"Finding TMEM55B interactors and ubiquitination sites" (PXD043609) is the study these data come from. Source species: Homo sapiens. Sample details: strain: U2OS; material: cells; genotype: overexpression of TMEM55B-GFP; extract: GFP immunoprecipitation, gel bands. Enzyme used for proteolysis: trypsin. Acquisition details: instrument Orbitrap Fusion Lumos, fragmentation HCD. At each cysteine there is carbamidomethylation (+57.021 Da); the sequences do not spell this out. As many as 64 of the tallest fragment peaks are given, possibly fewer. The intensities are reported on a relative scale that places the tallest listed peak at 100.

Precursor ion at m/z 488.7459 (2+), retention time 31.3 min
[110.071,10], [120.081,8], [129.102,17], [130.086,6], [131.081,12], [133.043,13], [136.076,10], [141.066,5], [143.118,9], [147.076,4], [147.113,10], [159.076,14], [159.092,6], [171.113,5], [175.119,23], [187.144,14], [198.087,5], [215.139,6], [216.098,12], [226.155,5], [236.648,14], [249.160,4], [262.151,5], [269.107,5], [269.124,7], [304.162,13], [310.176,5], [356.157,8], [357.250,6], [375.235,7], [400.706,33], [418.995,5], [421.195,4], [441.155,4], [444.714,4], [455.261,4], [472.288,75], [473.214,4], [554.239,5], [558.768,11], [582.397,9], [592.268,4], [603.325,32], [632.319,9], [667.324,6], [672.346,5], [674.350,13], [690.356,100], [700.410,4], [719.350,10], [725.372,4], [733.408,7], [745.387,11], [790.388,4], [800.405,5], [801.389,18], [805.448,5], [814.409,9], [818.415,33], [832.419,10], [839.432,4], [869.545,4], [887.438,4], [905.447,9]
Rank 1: ASQSIWER [0.99]
PTMs: none | Molecular formula: C42H65N13O14 | Calculated mass: 975.4774 Da | Error: -0.2 ppm | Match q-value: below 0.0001 | Taxon: Homo sapiens | Precursor neutral mass: 975.477 Da
Peaks accounted for:
| m/z | ion |
|---|---|
| 175.119 | y_1 |
| 304.162 | y_2 |
| 603.325 | y_4 |
| 690.356 | y_5 |
| 818.415 | y_6 |
| 905.447 | y_7 |
| 159.076 | b_2 |
| 473.214 | y_3-NH3 |
| 672.346 | y_5-H2O |
| 800.405 | y_6-H2O |
| 801.389 | y_6-NH3 |
| 400.706 | y_6-H2O^2+ |
| 887.438 | y_7-H2O |
| 444.714 | y_7-NH3^2+ |
| 141.066 | b_2-H2O |
| 269.124 | b_3-H2O |
| 356.157 | b_4-H2O |
| 131.081 | a_2 |
| 198.087 | internal SQ-H2O |
| 216.098 | internal SQ |
| 159.092 | imm. W |